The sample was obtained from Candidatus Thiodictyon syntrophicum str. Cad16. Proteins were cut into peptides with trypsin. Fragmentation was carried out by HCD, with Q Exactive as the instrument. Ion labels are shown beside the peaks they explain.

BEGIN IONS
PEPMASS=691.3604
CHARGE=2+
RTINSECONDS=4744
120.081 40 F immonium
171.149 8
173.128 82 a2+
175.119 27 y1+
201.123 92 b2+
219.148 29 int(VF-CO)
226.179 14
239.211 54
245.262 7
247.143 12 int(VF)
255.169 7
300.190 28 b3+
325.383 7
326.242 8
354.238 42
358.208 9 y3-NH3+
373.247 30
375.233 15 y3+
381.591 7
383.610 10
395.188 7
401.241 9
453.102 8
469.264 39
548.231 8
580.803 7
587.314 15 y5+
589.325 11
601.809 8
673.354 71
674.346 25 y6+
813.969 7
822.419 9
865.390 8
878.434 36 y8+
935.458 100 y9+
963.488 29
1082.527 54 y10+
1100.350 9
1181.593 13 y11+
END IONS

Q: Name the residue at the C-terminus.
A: Arginine, R.

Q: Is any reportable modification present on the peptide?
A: Modifications to report: none.

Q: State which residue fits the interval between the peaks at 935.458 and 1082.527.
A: They sit 147.069 apart, and that matches phenylalanine (F) (residue mass 147.068).

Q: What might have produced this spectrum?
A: SIVFGGFSPDSLR
Assignment confidence: 99%

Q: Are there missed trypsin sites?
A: Missed cleavages: none.

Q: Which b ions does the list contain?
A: b2 and b3.

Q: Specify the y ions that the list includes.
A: y1, y3, y5, y6, y8, y9, y10 and y11.